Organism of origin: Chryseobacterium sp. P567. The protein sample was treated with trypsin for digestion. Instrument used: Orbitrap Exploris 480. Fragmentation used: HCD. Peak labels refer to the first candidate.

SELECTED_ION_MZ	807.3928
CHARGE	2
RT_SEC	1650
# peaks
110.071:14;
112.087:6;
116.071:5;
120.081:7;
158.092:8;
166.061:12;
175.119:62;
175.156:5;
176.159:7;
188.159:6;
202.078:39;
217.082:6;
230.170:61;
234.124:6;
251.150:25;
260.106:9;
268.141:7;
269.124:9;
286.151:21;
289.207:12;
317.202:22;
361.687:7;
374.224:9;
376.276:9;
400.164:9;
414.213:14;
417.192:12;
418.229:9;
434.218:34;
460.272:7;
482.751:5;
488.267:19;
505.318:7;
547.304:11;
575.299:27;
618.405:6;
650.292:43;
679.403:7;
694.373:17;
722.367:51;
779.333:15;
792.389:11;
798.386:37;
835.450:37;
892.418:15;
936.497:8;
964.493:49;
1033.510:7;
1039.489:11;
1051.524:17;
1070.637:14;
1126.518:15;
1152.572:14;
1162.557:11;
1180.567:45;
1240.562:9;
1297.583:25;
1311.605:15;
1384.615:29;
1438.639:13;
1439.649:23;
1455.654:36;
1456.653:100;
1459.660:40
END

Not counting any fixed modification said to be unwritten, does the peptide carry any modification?
Yes, report a TMT 6/10/11-plex tag on the N-terminus.

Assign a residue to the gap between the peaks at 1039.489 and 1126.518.
Observed 87.029, residue mass 87.032, matched to serine (S).

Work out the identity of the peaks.
y1 175.119
y3 434.218
y5 650.292
y6 779.333
y7 892.418
y8 1039.489
y9 1126.518
y10 1240.562
y11 1297.583
b1 317.202
b2 374.224
b3 488.267
b4 575.299
b5 722.367
b6 835.450
b7 964.493
b8 1051.524
b9 1180.567
b10 1311.605
y1-17 158.092
y2-17 286.151
y3-17 417.192
b8-18 1033.510
b9-18 1162.557
a1 289.207
a3 460.272
a4 547.304
a5 694.373
a7 936.497
a9 1152.572
p-18^2 798.386
ES internal 217.082
MQ internal 260.106
R-17 immonium 112.087
F immonium 120.081
cleaved tag 230.170

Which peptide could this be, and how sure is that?
(tmt)-SGNSFLESEMQR, probability 99%

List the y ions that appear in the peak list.
y1, y3, y5, y6, y7, y8, y9, y10 and y11.

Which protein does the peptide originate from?
Aminopeptidase (EG352_08390, A0A1Z3W2E3, Chryseobacterium indologenes), residues 65 to 76 (shared; other genes: 5).